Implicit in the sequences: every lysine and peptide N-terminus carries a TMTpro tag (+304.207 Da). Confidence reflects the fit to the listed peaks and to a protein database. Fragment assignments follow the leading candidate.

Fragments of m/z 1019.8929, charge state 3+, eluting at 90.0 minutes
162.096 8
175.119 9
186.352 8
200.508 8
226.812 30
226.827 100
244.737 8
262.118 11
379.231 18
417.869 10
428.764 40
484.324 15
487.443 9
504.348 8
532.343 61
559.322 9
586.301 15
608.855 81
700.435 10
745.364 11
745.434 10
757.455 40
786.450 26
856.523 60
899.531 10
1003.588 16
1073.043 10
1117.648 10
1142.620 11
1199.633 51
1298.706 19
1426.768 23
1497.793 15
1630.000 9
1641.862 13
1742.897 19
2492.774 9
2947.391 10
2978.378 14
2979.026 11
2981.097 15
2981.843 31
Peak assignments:
* 175.12 = y1 +R
* 484.32 = y4 +PLV
* 786.45 = y7 +TSN
* 899.53 = y8 +L
* 1142.62 = y10 +NE
* 1199.63 = y11 +G
* 1298.71 = y12 +V
* 1426.77 = y14 +GA
* 1497.79 = y15 +A
* 1641.86 = y17 +GS
* 1742.90 = y18 +T
* 532.34 = b3 +AGV
* 700.44 = b5 +PA
* 757.46 = b6 +G
* 856.52 = b7 +V
* 1003.59 = b8 +F
* 1117.65 = b9 +N
* 504.35 = a3
* 262.12 = FN internal
* 586.30 = PAGVFN internal
Candidate: AGVPAGVFNVVTGSAGAVGNELTSNPLVR (99%)
Calculated mass: 3056.6579 Da
Bond coverage: 17 of 28
Residues whose order the peaks leave open: A1-V3, P4-A5, G13-S14, G16-A17, N20-E21, T23-N25, P26-V28

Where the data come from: Peptides were produced with trypsin as the protease. Instrument: Orbitrap Fusion Lumos.